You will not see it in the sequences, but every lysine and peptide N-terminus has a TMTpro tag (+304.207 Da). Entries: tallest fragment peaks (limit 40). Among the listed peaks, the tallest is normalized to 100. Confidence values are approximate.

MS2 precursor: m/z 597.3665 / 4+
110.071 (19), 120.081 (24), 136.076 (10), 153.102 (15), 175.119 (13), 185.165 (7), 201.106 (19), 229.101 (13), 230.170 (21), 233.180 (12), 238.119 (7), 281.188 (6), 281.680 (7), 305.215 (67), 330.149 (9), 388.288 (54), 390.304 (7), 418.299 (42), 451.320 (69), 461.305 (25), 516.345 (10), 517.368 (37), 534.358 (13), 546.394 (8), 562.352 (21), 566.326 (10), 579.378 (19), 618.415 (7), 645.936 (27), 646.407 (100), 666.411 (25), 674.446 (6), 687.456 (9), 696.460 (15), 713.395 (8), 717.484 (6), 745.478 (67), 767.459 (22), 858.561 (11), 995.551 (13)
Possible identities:
1. LVEVIKTPMTSQK (confidence 0.99)
Mass error: -4.9 ppm
Bond coverage: 11 of 12
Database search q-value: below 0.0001
From protein: Hydroxyacyl-coenzyme A dehydrogenase, mitochondrial (HADH, Q16836)
Species: Homo sapiens
Residues whose order the peaks leave open: P8-M9
Assigned peaks:
451.320  y1 +K
579.378  y2 +Q
666.411  y3 +S
767.459  y4 +T
995.551  y6 +PM
418.299  b1 +L
517.368  b2 +V
646.407  b3 +E
745.478  b4 +V
858.561  b5 +I
645.936  b6 2+ +K
696.460  b7 2+ +T
562.352  y2-NH3
281.680  y2-NH3 2+
687.456  b7-H2O 2+
390.304  a1
618.415  a3
717.484  a4
201.106  int(PM-CO)
229.101  int(PM)
330.149  int(TPM)
516.345  int(KT-H2O)
534.358  int(KT)
546.394  int(IK)
305.215  intact tag

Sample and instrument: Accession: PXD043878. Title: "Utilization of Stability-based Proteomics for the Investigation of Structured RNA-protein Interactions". The sample material stems from Homo sapiens. The sample: strain: LNCaP; material: nuclear lysate. Digestion: trypsin. Acquisition: HCD on Orbitrap Exploris 480.